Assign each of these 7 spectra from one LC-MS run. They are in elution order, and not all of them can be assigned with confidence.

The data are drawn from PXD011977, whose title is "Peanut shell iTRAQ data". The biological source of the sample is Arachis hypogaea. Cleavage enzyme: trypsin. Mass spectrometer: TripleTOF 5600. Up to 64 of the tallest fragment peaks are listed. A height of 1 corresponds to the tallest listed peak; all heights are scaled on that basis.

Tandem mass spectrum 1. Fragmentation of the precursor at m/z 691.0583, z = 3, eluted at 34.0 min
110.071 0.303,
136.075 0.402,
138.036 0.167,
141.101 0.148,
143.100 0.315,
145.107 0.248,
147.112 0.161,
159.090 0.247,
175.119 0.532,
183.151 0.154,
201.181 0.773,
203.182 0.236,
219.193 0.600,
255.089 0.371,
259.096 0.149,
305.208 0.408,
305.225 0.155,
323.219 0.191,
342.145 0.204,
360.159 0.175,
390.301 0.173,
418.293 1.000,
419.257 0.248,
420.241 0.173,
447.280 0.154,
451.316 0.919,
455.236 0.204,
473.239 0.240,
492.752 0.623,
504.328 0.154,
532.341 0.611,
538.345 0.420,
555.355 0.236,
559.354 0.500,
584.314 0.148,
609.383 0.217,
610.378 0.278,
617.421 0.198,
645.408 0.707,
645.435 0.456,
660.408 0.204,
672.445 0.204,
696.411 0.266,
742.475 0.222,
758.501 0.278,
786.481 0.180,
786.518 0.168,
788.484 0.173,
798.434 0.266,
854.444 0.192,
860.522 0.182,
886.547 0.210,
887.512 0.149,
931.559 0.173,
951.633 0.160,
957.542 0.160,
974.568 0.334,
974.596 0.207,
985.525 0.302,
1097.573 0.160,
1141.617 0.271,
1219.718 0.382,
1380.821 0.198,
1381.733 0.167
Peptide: (+304.21)-IHQDADISTNLASLLR, probability 0.90
Modified residues: an iTRAQ 8-plex tag on the N-terminus; Formula: C82[13C]7H151N26[15N]O29; Cleavages seen: 9 of 15; Residues whose order the peaks leave open: Q3-D4, A5-D6, S8-T9, A12-L15
Ions assigned:
110.071 0.303 Imm-H,
136.075 0.402 ?,
138.036 0.167 ?,
141.101 0.148 ?,
143.100 0.315 ?,
145.107 0.248 ?,
147.112 0.161 ?,
159.090 0.247 ?,
175.119 0.532 y1,
183.151 0.154 ?,
201.181 0.773 ?,
203.182 0.236 ?,
219.193 0.600 ?,
255.089 0.371 ?,
259.096 0.149 ?,
305.208 0.408 ?,
305.225 0.155 ?,
323.219 0.191 ?,
342.145 0.204 ?,
360.159 0.175 ?,
390.301 0.173 a1,
418.293 1.000 b1,
419.257 0.248 ?,
420.241 0.173 ?,
447.280 0.154 ?,
451.316 0.919 ?,
455.236 0.204 ?,
473.239 0.240 ?,
492.752 0.623 b6^2,
504.328 0.154 ?,
532.341 0.611 ?,
538.345 0.420 ?,
555.355 0.236 b2,
559.354 0.500 y5,
584.314 0.148 ?,
609.383 0.217 ?,
610.378 0.278 ?,
617.421 0.198 ?,
645.408 0.707 ?,
645.435 0.456 ?,
660.408 0.204 ?,
672.445 0.204 y6,
696.411 0.266 ?,
742.475 0.222 ?,
758.501 0.278 ?,
786.481 0.180 y7,
786.518 0.168 ?,
788.484 0.173 ?,
798.434 0.266 b4,
854.444 0.192 ?,
860.522 0.182 ?,
886.547 0.210 ?,
887.512 0.149 ?,
931.559 0.173 ?,
951.633 0.160 ?,
957.542 0.160 y9-NH3,
974.568 0.334 y9,
974.596 0.207 ?,
985.525 0.302 ?,
1097.573 0.160 b7,
1141.617 0.271 ?,
1219.718 0.382 ?,
1380.821 0.198 ?,
1381.733 0.167 ?

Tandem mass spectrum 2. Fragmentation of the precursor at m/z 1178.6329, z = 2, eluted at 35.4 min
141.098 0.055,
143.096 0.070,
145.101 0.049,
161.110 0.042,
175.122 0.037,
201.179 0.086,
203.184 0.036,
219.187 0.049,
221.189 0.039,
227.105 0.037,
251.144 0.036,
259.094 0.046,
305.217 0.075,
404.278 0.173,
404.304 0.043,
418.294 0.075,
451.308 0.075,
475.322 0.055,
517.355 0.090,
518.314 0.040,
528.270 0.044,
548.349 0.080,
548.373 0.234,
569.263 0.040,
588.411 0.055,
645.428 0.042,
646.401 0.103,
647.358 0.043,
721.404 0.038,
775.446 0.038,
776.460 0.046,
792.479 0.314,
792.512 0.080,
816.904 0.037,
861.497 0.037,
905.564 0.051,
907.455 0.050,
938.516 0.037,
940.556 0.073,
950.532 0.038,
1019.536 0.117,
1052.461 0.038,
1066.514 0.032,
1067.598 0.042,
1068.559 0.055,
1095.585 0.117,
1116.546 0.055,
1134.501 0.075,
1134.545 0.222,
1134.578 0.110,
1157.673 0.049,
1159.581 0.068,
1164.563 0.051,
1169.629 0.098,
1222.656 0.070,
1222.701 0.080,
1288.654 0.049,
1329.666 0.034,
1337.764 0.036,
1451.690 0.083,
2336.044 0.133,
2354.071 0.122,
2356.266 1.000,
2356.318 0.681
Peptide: (+304.21)-VLEEEDDPGYLPFPK(+304.21), probability 0.99
Modified residues: an iTRAQ 8-plex tag on the N-terminus and an iTRAQ 8-plex tag on K15; Formula: C95[13C]14H166N22[15N]2O33; Cleavages seen: 10 of 14; Residues whose order the peaks leave open: E5-D6, P8-Y10, P12-F13
Ions assigned:
141.098 0.055 ?,
143.096 0.070 ?,
145.101 0.049 ?,
161.110 0.042 ?,
175.122 0.037 ?,
201.179 0.086 ?,
203.184 0.036 ?,
219.187 0.049 ?,
221.189 0.039 ?,
227.105 0.037 ?,
251.144 0.036 ?,
259.094 0.046 ?,
305.217 0.075 ?,
404.278 0.173 b1,
404.304 0.043 ?,
418.294 0.075 ?,
451.308 0.075 y1,
475.322 0.055 ?,
517.355 0.090 b2,
518.314 0.040 ?,
528.270 0.044 ?,
548.349 0.080 ?,
548.373 0.234 y2,
569.263 0.040 ?,
588.411 0.055 ?,
645.428 0.042 ?,
646.401 0.103 b3,
647.358 0.043 ?,
721.404 0.038 ?,
775.446 0.038 b4,
776.460 0.046 ?,
792.479 0.314 y4,
792.512 0.080 ?,
816.904 0.037 ?,
861.497 0.037 ?,
905.564 0.051 y5,
907.455 0.050 ?,
938.516 0.037 ?,
940.556 0.073 ?,
950.532 0.038 ?,
1019.536 0.117 b6,
1052.461 0.038 ?,
1066.514 0.032 ?,
1067.598 0.042 ?,
1068.559 0.055 ?,
1095.585 0.117 ?,
1116.546 0.055 b7-H2O,
1134.501 0.075 ?,
1134.545 0.222 b7,
1134.578 0.110 ?,
1157.673 0.049 ?,
1159.581 0.068 ?,
1164.563 0.051 ?,
1169.629 0.098 parent-H2O^2,
1222.656 0.070 ?,
1222.701 0.080 y8,
1288.654 0.049 ?,
1329.666 0.034 ?,
1337.764 0.036 y9,
1451.690 0.083 b10,
2336.044 0.133 ?,
2354.071 0.122 ?,
2356.266 1.000 ?,
2356.318 0.681 ?

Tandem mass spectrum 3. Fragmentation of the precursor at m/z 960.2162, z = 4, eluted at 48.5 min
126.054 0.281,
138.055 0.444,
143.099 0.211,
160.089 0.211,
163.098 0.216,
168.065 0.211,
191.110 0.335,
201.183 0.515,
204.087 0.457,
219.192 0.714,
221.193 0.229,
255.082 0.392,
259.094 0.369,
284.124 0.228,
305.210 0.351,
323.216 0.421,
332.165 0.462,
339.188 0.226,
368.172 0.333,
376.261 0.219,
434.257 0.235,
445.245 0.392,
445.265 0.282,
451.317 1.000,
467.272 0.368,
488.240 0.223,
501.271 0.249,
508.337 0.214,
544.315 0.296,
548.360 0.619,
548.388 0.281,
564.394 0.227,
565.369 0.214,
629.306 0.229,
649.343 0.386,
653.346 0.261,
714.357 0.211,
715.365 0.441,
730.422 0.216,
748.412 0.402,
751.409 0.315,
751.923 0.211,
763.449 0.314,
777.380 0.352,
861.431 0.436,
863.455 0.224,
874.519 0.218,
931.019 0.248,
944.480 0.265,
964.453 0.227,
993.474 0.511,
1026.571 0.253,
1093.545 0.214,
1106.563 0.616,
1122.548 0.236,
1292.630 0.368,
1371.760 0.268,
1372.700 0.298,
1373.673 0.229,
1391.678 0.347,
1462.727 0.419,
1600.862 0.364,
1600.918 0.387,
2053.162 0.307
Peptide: (+304.21)-EVEDSELADVAAVSAGNNYEVGNMIAEAM(+15.99)SK(+304.21), probability 0.60 / (+304.21)-EVEDSELADVAAVSAGNNYEVGNM(+15.99)IAEAMSK(+304.21), probability 0.30
Ions assigned under the best match:
126.054 0.281 ?,
138.055 0.444 ?,
143.099 0.211 ?,
160.089 0.211 ?,
163.098 0.216 ?,
168.065 0.211 ?,
191.110 0.335 ?,
201.183 0.515 ?,
204.087 0.457 ?,
219.192 0.714 ?,
221.193 0.229 ?,
255.082 0.392 ?,
259.094 0.369 ?,
284.124 0.228 ?,
305.210 0.351 ?,
323.216 0.421 ?,
332.165 0.462 ?,
339.188 0.226 ?,
368.172 0.333 ?,
376.261 0.219 ?,
434.257 0.235 b1,
445.245 0.392 ?,
445.265 0.282 ?,
451.317 1.000 y1,
467.272 0.368 ?,
488.240 0.223 ?,
501.271 0.249 ?,
508.337 0.214 ?,
544.315 0.296 ?,
548.360 0.619 ?,
548.388 0.281 ?,
564.394 0.227 ?,
565.369 0.214 ?,
629.306 0.229 ?,
649.343 0.386 ?,
653.346 0.261 ?,
714.357 0.211 ?,
715.365 0.441 ?,
730.422 0.216 ?,
748.412 0.402 ?,
751.409 0.315 ?,
751.923 0.211 ?,
763.449 0.314 ?,
777.380 0.352 b4,
861.431 0.436 ?,
863.455 0.224 ?,
874.519 0.218 ?,
931.019 0.248 ?,
944.480 0.265 ?,
964.453 0.227 ?,
993.474 0.511 b6,
1026.571 0.253 ?,
1093.545 0.214 ?,
1106.563 0.616 b7,
1122.548 0.236 ?,
1292.630 0.368 b9,
1371.760 0.268 ?,
1372.700 0.298 ?,
1373.673 0.229 b10-H2O,
1391.678 0.347 b10,
1462.727 0.419 b11,
1600.862 0.364 ?,
1600.918 0.387 ?,
2053.162 0.307 ?

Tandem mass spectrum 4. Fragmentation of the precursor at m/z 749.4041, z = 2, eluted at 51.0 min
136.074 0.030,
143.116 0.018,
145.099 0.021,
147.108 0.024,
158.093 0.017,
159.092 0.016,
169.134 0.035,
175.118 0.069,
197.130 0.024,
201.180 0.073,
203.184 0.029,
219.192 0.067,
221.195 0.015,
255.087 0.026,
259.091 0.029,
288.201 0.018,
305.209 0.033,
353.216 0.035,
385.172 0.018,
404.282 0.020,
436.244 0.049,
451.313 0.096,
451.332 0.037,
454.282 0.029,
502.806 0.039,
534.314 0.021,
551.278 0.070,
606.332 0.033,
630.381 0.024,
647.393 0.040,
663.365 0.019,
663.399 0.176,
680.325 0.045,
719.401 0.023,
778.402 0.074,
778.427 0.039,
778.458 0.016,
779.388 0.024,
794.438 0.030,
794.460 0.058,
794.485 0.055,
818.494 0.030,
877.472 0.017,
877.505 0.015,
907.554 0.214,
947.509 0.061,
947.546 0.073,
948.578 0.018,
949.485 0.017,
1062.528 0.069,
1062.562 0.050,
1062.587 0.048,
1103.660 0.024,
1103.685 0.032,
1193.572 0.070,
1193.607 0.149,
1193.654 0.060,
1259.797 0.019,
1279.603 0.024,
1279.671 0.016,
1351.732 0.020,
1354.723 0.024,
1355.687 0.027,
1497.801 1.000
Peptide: (+304.21)-MDEVIGNFLR, probability 0.90
Modified residues: an iTRAQ 8-plex tag on the N-terminus; Formula: C59[13C]7H108N17[15N]O19S; Cleavages seen: 8 of 9; Residues whose order the peaks leave open: N7-F8
Ions assigned:
136.074 0.030 ?,
143.116 0.018 ?,
145.099 0.021 ?,
147.108 0.024 ?,
158.093 0.017 y1-NH3,
159.092 0.016 ?,
169.134 0.035 ?,
175.118 0.069 y1,
197.130 0.024 ?,
201.180 0.073 ?,
203.184 0.029 ?,
219.192 0.067 ?,
221.195 0.015 ?,
255.087 0.026 ?,
259.091 0.029 ?,
288.201 0.018 y2,
305.209 0.033 tag ion,
353.216 0.035 ?,
385.172 0.018 ?,
404.282 0.020 ?,
436.244 0.049 ?,
451.313 0.096 ?,
451.332 0.037 ?,
454.282 0.029 ?,
502.806 0.039 ?,
534.314 0.021 ?,
551.278 0.070 b2,
606.332 0.033 y5,
630.381 0.024 ?,
647.393 0.040 ?,
663.365 0.019 ?,
663.399 0.176 ?,
680.325 0.045 b3,
719.401 0.023 ?,
778.402 0.074 ?,
778.427 0.039 ?,
778.458 0.016 ?,
779.388 0.024 b4,
794.438 0.030 ?,
794.460 0.058 ?,
794.485 0.055 ?,
818.494 0.030 y7,
877.472 0.017 ?,
877.505 0.015 ?,
907.554 0.214 ?,
947.509 0.061 ?,
947.546 0.073 y8,
948.578 0.018 ?,
949.485 0.017 b6,
1062.528 0.069 ?,
1062.562 0.050 y9,
1062.587 0.048 ?,
1103.660 0.024 ?,
1103.685 0.032 ?,
1193.572 0.070 b8-NH3,
1193.607 0.149 ?,
1193.654 0.060 ?,
1259.797 0.019 ?,
1279.603 0.024 ?,
1279.671 0.016 ?,
1351.732 0.020 ?,
1354.723 0.024 ?,
1355.687 0.027 ?,
1497.801 1.000 parent

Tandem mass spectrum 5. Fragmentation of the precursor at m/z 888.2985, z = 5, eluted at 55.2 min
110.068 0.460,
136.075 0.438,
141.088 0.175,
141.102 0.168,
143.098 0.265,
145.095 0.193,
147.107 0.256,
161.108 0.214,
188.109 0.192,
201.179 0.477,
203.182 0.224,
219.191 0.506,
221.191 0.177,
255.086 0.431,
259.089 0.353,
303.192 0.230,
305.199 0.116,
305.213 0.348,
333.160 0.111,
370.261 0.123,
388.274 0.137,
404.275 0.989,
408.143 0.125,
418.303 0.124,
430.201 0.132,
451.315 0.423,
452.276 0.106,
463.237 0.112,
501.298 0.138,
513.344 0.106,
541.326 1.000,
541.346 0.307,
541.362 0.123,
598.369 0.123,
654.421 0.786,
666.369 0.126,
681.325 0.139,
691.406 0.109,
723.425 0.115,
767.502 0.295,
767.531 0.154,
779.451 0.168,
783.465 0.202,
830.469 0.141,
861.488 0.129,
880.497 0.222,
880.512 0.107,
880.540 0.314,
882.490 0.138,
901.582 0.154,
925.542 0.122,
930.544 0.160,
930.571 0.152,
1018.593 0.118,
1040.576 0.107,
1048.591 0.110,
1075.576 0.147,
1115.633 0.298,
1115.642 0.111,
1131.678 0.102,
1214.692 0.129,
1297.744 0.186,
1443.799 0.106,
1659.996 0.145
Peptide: (+304.21)-VHLIYANVTYEDILLK(+304.21)DELDGLVANHPGQFK(+304.21), probability 0.90
Modified residues: an iTRAQ 8-plex tag on the N-terminus, an iTRAQ 8-plex tag on K16 and an iTRAQ 8-plex tag on K31; Formula: C183[13C]21H322N49[15N]3O57; Cleavages seen: 12 of 30; Taxon: Arachis hypogaea; Residues whose order the peaks leave open: T9-L14, L15-H26, G28-F30
Ions assigned:
110.068 0.460 Imm-H,
136.075 0.438 Imm-Y,
141.088 0.175 ?,
141.102 0.168 ?,
143.098 0.265 ?,
145.095 0.193 ?,
147.107 0.256 ?,
161.108 0.214 ?,
188.109 0.192 ?,
201.179 0.477 ?,
203.182 0.224 ?,
219.191 0.506 ?,
221.191 0.177 ?,
255.086 0.431 ?,
259.089 0.353 ?,
303.192 0.230 ?,
305.199 0.116 ?,
305.213 0.348 ?,
333.160 0.111 ?,
370.261 0.123 ?,
388.274 0.137 ?,
404.275 0.989 b1,
408.143 0.125 ?,
418.303 0.124 ?,
430.201 0.132 ?,
451.315 0.423 y1,
452.276 0.106 ?,
463.237 0.112 ?,
501.298 0.138 b6^2,
513.344 0.106 a2,
541.326 1.000 ?,
541.346 0.307 b2,
541.362 0.123 ?,
598.369 0.123 ?,
654.421 0.786 b3,
666.369 0.126 ?,
681.325 0.139 ?,
691.406 0.109 ?,
723.425 0.115 ?,
767.502 0.295 b4,
767.531 0.154 ?,
779.451 0.168 ?,
783.465 0.202 y4,
830.469 0.141 y17^3,
861.488 0.129 ?,
880.497 0.222 ?,
880.512 0.107 y5,
880.540 0.314 ?,
882.490 0.138 ?,
901.582 0.154 ?,
925.542 0.122 ?,
930.544 0.160 ?,
930.571 0.152 b5,
1018.593 0.118 ?,
1040.576 0.107 ?,
1048.591 0.110 ?,
1075.576 0.147 ?,
1115.633 0.298 ?,
1115.642 0.111 b7,
1131.678 0.102 ?,
1214.692 0.129 b8,
1297.744 0.186 b9-H2O,
1443.799 0.106 ?,
1659.996 0.145 ?

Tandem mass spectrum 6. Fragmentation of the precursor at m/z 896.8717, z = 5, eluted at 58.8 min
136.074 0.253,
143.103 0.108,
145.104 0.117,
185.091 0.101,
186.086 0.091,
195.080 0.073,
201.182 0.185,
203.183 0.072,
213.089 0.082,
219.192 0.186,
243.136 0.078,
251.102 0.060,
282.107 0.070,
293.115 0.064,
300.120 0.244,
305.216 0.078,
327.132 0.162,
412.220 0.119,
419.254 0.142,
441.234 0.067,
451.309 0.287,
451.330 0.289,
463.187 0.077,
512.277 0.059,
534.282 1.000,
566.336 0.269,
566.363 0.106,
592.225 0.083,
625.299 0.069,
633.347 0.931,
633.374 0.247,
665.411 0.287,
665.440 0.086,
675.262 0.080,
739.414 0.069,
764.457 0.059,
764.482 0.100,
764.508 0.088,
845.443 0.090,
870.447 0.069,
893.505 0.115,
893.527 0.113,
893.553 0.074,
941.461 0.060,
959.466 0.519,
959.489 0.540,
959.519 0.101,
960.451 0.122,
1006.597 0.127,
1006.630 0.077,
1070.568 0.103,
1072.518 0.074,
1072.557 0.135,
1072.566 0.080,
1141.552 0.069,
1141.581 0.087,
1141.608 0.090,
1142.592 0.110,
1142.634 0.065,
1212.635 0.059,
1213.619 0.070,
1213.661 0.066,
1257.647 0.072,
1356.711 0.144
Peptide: (+304.21)-NDVPDGGLANVAATVMNLHGFVAPSDYETTLIEVVDK(+304.21), probability 0.90
Modified residues: an iTRAQ 8-plex tag on the N-terminus and an iTRAQ 8-plex tag on K37; Formula: C184[13C]14H315N49[15N]2O64S; Cleavages seen: 15 of 36; Residues whose order the peaks leave open: P4-D5, A9-N10, A12-L18, H19-L31
Ions assigned:
136.074 0.253 Imm-Y,
143.103 0.108 ?,
145.104 0.117 ?,
185.091 0.101 internal-PS,
186.086 0.091 internal-AN,
195.080 0.073 ?,
201.182 0.185 ?,
203.183 0.072 ?,
213.089 0.082 ?,
219.192 0.186 ?,
243.136 0.078 internal-IE,
251.102 0.060 ?,
282.107 0.070 internal-PSD-H2O,
293.115 0.064 internal-YE,
300.120 0.244 internal-PSD,
305.216 0.078 ?,
327.132 0.162 internal-PDGG,
412.220 0.119 ?,
419.254 0.142 b1,
441.234 0.067 ?,
451.309 0.287 y1,
451.330 0.289 ?,
463.187 0.077 ?,
512.277 0.059 ?,
534.282 1.000 b2,
566.336 0.269 y2,
566.363 0.106 ?,
592.225 0.083 internal-PSDYE,
625.299 0.069 ?,
633.347 0.931 b3,
633.374 0.247 ?,
665.411 0.287 y3,
665.440 0.086 ?,
675.262 0.080 ?,
739.414 0.069 ?,
764.457 0.059 ?,
764.482 0.100 y4,
764.508 0.088 ?,
845.443 0.090 b5,
870.447 0.069 ?,
893.505 0.115 ?,
893.527 0.113 y5,
893.553 0.074 ?,
941.461 0.060 b7-H2O,
959.466 0.519 b7,
959.489 0.540 ?,
959.519 0.101 ?,
960.451 0.122 ?,
1006.597 0.127 y6,
1006.630 0.077 ?,
1070.568 0.103 ?,
1072.518 0.074 ?,
1072.557 0.135 b8,
1072.566 0.080 ?,
1141.552 0.069 ?,
1141.581 0.087 ?,
1141.608 0.090 ?,
1142.592 0.110 ?,
1142.634 0.065 ?,
1212.635 0.059 y19^2,
1213.619 0.070 ?,
1213.661 0.066 ?,
1257.647 0.072 b10,
1356.711 0.144 b11

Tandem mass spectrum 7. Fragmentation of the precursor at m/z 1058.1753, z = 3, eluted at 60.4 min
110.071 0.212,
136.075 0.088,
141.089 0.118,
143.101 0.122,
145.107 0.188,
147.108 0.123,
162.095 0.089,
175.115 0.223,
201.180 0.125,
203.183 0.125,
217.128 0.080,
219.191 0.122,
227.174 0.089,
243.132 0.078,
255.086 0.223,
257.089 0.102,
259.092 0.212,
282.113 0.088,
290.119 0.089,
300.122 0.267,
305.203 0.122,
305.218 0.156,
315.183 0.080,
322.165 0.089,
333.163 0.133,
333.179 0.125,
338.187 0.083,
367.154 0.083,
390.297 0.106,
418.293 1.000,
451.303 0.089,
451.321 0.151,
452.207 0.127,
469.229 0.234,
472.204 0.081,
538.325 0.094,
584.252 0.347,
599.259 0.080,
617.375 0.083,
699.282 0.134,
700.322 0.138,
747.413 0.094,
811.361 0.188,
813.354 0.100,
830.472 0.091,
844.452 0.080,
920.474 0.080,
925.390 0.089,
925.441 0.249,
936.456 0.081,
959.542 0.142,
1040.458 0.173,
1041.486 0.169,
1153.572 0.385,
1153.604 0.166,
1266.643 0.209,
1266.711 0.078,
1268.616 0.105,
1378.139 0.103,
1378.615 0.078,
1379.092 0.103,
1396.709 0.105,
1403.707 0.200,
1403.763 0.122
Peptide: (+304.21)-IPSDLEGMEMSM(+15.99)QHLLDLIDDMYR, probability 0.30 / (+304.21)-IPSDLEGMEM(+15.99)SMQHLLDLIDDMYR, probability 0.30 / (+304.21)-IPSDLEGM(+15.99)EMSMQHLLDLIDDMYR, probability 0.30
Taxon: Arachis hypogaea
Ions assigned under the best match:
110.071 0.212 Imm-H,
136.075 0.088 Imm-Y,
141.089 0.118 ?,
143.101 0.122 ?,
145.107 0.188 ?,
147.108 0.123 ?,
162.095 0.089 ?,
175.115 0.223 ?,
201.180 0.125 ?,
203.183 0.125 ?,
217.128 0.080 ?,
219.191 0.122 ?,
227.174 0.089 ?,
243.132 0.078 ?,
255.086 0.223 ?,
257.089 0.102 ?,
259.092 0.212 ?,
282.113 0.088 internal-PSD-H2O,
290.119 0.089 ?,
300.122 0.267 internal-PSD,
305.203 0.122 ?,
305.218 0.156 ?,
315.183 0.080 ?,
322.165 0.089 ?,
333.163 0.133 ?,
333.179 0.125 ?,
338.187 0.083 y2,
367.154 0.083 ?,
390.297 0.106 a1,
418.293 1.000 b1,
451.303 0.089 ?,
451.321 0.151 ?,
452.207 0.127 y3-NH3,
469.229 0.234 y3,
472.204 0.081 ?,
538.325 0.094 ?,
584.252 0.347 y4,
599.259 0.080 ?,
617.375 0.083 ?,
699.282 0.134 y5,
700.322 0.138 ?,
747.413 0.094 ?,
811.361 0.188 ?,
813.354 0.100 ?,
830.472 0.091 ?,
844.452 0.080 ?,
920.474 0.080 ?,
925.390 0.089 ?,
925.441 0.249 y7,
936.456 0.081 ?,
959.542 0.142 b6,
1040.458 0.173 y8,
1041.486 0.169 ?,
1153.572 0.385 y9,
1153.604 0.166 ?,
1266.643 0.209 y10,
1266.711 0.078 ?,
1268.616 0.105 ?,
1378.139 0.103 y23^2,
1378.615 0.078 ?,
1379.092 0.103 ?,
1396.709 0.105 ?,
1403.707 0.200 y11,
1403.763 0.122 ?